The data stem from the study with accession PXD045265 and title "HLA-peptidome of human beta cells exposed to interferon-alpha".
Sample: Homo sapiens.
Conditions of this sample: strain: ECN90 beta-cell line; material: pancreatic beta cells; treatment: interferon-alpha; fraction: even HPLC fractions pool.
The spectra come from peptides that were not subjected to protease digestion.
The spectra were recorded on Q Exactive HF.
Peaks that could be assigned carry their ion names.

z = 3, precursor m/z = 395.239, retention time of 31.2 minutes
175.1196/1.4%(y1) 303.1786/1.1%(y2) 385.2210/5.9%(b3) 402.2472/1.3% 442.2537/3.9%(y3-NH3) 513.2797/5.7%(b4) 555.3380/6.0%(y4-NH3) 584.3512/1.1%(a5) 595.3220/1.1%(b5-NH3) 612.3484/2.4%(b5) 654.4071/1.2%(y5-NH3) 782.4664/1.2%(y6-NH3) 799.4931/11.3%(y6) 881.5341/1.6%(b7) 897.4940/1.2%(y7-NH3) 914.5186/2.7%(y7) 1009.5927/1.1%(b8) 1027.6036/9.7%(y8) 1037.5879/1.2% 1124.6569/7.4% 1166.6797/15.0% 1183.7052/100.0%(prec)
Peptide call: RLDQVIRQR [0.99]
Chemical formula: C49H90N20O14
Calculated monoisotopic mass: 1182.6945 Da
Matched intensity: 86%
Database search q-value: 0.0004
Protein match: Coiled-coil domain-containing protein 91 (CCDC91, Q7Z6B0)
Residues: 405-413
Observed mass: 1182.695 Da
Order not fixed by the main ion series: I6-R7